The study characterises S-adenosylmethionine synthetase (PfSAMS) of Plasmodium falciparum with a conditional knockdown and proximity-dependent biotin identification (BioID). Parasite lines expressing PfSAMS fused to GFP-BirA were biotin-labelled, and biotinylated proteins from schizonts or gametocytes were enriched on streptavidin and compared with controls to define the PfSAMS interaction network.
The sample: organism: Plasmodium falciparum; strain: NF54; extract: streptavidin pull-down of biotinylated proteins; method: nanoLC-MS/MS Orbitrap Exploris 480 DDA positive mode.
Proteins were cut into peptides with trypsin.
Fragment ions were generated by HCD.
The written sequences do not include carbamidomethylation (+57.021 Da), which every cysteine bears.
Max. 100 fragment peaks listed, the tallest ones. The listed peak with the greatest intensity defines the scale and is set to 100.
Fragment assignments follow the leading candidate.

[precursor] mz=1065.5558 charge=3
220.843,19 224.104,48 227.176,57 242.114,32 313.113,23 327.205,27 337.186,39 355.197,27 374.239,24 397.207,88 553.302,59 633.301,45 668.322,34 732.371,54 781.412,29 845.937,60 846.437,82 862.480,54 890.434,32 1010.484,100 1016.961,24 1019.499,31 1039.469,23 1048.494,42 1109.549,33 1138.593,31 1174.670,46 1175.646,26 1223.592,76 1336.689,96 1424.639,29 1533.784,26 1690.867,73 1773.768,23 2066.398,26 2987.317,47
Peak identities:
ion	m/z
y_3 +SYK	397.207
y_5 +GV	553.302
y_6 +D	668.322
y_7 +L	781.412
y_9 +ND	1010.484
y_10 +V	1109.549
y_11 +N	1223.592
y_12 +L	1336.689
y_16	1690.867
y_16++	845.937
b_2 +II	227.176
b_3 +F	374.239
b_7	862.480
b_10 +VNV	1174.670
b_6-NH3	732.371
int. PGS-H2O	224.104
int. PGS	242.114
int. NLV	327.205
int. PGSI	355.197
y_16++ isotope	846.437
Matches: {"IIFFNNLVNVNSEPGSILNVNDLDGVSYK": 0.90}
Modifications: none
Chemical formula: C144H224N36O46
Precursor error: +5.0 ppm
Explained intensity: 69%
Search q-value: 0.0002
Order not shown by the fragments: F4-L7, V8-V10, N11-E13, P14-I17, N21-D22, G25-V26, S27-K29